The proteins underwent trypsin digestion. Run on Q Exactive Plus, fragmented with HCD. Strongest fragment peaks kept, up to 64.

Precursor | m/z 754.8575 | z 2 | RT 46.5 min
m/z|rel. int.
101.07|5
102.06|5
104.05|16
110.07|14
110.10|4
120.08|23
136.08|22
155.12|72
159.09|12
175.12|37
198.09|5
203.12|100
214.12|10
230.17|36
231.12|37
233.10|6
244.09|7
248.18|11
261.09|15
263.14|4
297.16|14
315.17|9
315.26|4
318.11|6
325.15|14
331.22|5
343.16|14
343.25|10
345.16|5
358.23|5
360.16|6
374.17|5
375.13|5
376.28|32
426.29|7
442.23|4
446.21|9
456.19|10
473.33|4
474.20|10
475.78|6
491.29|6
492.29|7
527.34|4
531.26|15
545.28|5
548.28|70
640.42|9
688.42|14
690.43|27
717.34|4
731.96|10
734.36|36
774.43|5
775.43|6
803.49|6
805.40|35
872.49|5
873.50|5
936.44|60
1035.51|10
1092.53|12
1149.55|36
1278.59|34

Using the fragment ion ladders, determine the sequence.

The precursor, m/z 754.8575 with charge state 2+, has neutral mass 1507.700 Da.

The y series goes from the C-terminus, and its starting value is water plus a proton (19.018):
y1 175.12: +156.10 = R
y? 548.28: +373.16 = an open gap
y? 734.36: +186.08 = W
y? 805.40: +71.04 = A
y? 936.44: +131.04 = M
y? 1035.51: +99.07 = V
y? 1092.53: +57.02 = G
y? 1149.55: +57.02 = G
y? 1278.59: +129.04 = E
End of the y ladder to MH+: 230.12 = a gap consistent with M + V

Start at 1.007 (a proton) and follow the b series from the N-terminus:
b2 231.12: +230.11 = a gap consistent with M + V
b3 360.16: +129.04 = E
b? 474.20: +114.04 = tentatively N, or G + G

Partial sequence: <230.11>EGGVMAW<373.16>R.

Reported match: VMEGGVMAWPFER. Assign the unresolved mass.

Gap 230.11 -> VM (230.109)
Gap 373.16 -> PFE (373.164)
The whole peptide comes to 1507.695 Da, against 1507.700 measured.

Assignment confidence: very high
Assigned peaks: immonium E at 102.06, immonium M at 104.05, immonium F at 120.08, immonium W at 159.09, y1 at 175.12, a2 at 203.12, internal GGV at 214.12, b2 at 231.12, internal ME-CO at 233.10, internal EGG at 244.09, internal ME at 261.09, internal MEG at 318.11, internal EGGV at 343.16, internal GGVM at 345.16, b3 at 360.16, internal PFE at 374.17, internal MEGG at 375.13, a5 at 446.21, b5-H2O at 456.19, b5 at 474.20, y4-NH3 at 531.26, y4 at 548.28, y5-NH3 at 717.34, y5 at 734.36, y6 at 805.40, y7 at 936.44, y8 at 1035.51, y9 at 1092.53, y10 at 1149.55, y11 at 1278.59